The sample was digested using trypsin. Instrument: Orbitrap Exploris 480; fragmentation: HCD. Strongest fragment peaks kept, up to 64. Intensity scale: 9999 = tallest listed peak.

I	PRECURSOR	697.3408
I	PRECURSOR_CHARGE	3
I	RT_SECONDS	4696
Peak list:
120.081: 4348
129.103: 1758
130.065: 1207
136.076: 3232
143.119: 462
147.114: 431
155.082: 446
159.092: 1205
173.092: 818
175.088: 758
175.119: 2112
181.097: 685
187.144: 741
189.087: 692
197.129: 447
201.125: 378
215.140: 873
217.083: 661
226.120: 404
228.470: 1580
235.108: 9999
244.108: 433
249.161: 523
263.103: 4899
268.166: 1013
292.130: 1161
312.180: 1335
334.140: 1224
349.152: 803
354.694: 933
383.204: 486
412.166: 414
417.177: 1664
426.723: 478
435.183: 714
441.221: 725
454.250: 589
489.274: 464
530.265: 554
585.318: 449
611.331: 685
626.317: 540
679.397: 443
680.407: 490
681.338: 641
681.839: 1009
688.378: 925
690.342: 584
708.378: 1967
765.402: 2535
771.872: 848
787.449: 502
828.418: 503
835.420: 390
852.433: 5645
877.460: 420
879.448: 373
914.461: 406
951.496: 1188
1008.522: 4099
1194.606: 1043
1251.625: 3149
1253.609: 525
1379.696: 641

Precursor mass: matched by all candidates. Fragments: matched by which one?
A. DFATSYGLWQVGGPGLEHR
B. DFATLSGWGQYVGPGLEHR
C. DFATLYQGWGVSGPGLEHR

Chosen: C (DFATLYQGWGVSGPGLEHR).

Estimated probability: 0.99
What each peak is: 120.081 -> Imm-F; 136.076 -> Imm-Y; 155.082 -> int GP; 159.092 -> Imm-W; 173.092 -> int AT; 175.119 -> y1; 187.144 -> int TL-CO; 197.129 -> int TL-H2O; 215.140 -> int TL; 235.108 -> a2; 244.108 -> int GW; 263.103 -> b2; 268.166 -> int PGL; 292.130 -> int YQ; 312.180 -> y2; 334.140 -> b3; 349.152 -> int YQG; 354.694 -> y6++; 383.204 -> y7++; 417.177 -> b4-H2O; 426.723 -> y8++; 435.183 -> b4; 441.221 -> y3; 530.265 -> b5-H2O; 611.331 -> y5; 626.317 -> y12++; 681.338 -> y13-H2O++; 681.839 -> y13-NH3++; 690.342 -> y13++; 708.378 -> y6; 765.402 -> y7; 771.872 -> y14++; 828.418 -> y15++; 852.433 -> y8; 914.461 -> y17++; 951.496 -> y9; 1008.522 -> y10; 1194.606 -> y11; 1251.625 -> y12; 1379.696 -> y13